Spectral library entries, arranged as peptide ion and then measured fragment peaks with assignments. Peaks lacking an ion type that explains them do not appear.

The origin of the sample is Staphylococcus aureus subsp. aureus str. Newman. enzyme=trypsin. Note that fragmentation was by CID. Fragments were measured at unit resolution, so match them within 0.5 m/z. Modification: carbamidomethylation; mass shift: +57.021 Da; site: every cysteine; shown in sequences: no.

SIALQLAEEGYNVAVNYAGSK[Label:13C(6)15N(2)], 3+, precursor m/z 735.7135
272.24: 6% b3
299.30: 6% y3
495.44: 12% b5-H2O
513.42: 7% b5
533.35: 8% y5
626.43: 16% b6
645.46: 10% b12 2+
647.40: 43% y6
685.90: 13% b13-H2O 2+
690.57: 14% y13 2+
695.02: 87% b13 2+
697.54: 15% b7
746.56: 41% y7
754.96: 7% y14 2+
780.13: 14% b15 2+
790.44: 13% y15 2+
799.58: 6% y8-H2O
817.56: 100% y8
826.55: 12% b8
846.98: 21% y16 2+
911.14: 16% y17 2+
918.66: 15% b17 2+
954.21: 13% b18 2+
955.67: 6% b9
967.73: 8% y18 2+
994.11: 20% y19-H2O 2+
1003.17: 29% y19 2+
1012.62: 14% b10
1030.64: 16% y10
1289.73: 14% b12
Probability correct: 99%

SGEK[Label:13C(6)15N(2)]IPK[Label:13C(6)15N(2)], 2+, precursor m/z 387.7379
137.07: 17% y1-H2O
145.02: 6% b2
155.15: 9% y1
234.13: 21% y2-H2O
252.17: 38% y2
274.04: 7% b3
344.30: 23% y6 2+
378.70: 100% prec-H2O 2+
410.26: 14% b4
501.41: 13% y4
505.34: 20% b5-H2O
506.49: 2% b5-H2O isotope
523.38: 61% b5
524.30: 3% b5 isotope
612.42: 4% y5-H2O
620.42: 21% b6
630.43: 9% y5
669.48: 3% y6-H2O
687.45: 2% y6
Probability correct: 99%

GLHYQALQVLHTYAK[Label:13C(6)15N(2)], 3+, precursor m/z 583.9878
308.19: 6% b3
371.00: 8% y6 2+
389.27: 4% y3
456.42: 8% b8 2+
490.34: 11% y4
527.43: 100% y13 3+
627.42: 27% y5
628.47: 5% y5 isotope
631.19: 10% b11 2+
640.53: 8% y11 2+
670.44: 11% b6
722.08: 56% y12 2+
740.52: 25% y6
741.54: 10% y6 isotope
783.44: 10% b7
784.59: 5% b7 isotope
790.66: 24% y13 2+
798.64: 25% b14 2+
839.62: 22% y7
840.52: 5% y7 isotope
911.57: 10% b8
912.71: 4% b8 isotope
967.61: 9% y8
1010.68: 8% b9
1011.75: 6% b9 isotope
Probability correct: 99%

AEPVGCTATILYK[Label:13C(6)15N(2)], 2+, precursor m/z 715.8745
431.40: 1% y3
606.87: 3% y11-H2O 2+
614.46: 1% b6
615.90: 100% y11 2+
645.51: 1% y5
977.67: 2% y8
1034.65: 6% y9
1230.87: 3% y11
Probability correct: 99%

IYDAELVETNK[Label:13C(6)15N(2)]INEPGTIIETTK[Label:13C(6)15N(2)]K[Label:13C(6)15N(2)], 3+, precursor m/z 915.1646
592.43: 27% b5
820.92: 29% b14 2+
877.59: 77% y23 3+
949.77: 30% y8
970.77: 69% y17 2+
1020.38: 100% y18 2+
1076.85: 95% y19 2+
1103.89: 86% y10
1104.99: 30% y10 isotope
1141.49: 62% y20 2+
1176.82: 23% y21 2+ or b21 2+
1234.21: 67% y22 2+
1315.76: 33% y23 2+
Probability correct: 99%